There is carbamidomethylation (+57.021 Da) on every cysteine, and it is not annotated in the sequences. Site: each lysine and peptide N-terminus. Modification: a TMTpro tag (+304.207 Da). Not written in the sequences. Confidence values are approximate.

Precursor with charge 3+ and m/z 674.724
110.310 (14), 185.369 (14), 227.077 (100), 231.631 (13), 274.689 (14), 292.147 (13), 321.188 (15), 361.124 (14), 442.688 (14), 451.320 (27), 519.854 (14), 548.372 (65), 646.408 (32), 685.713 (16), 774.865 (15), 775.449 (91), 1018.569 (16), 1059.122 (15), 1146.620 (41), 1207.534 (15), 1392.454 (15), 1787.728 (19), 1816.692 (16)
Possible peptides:
1) VLEEIEELTNPK, probability 0.90
Molecular formula: C78[13C]14H154N16[15N]4O29
Cleavages seen: 5 of 11
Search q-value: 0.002
Observed mass: 2021.150 Da
Stretches of unproven order: V1-E3, I5-E7, L8-N10
Labelled peaks:
110.310 14 unknown
185.369 14 unknown
227.077 100 unknown
231.631 13 unknown
274.689 14 y2^2+
292.147 13 unknown
321.188 15 unknown
361.124 14 unknown
442.688 14 unknown
451.320 27 y1
519.854 14 unknown
548.372 65 y2
646.408 32 b3
685.713 16 unknown
774.865 15 unknown
775.449 91 b4
1018.569 16 unknown
1059.122 15 unknown
1146.620 41 b7
1207.534 15 unknown
1392.454 15 unknown
1787.728 19 unknown
1816.692 16 unknown

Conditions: Cleavage enzyme: trypsin. Instrument: Orbitrap Exploris 480. The peak lists were processed by MaxQuant, which moves fragments of known charge to their 1+ m/z.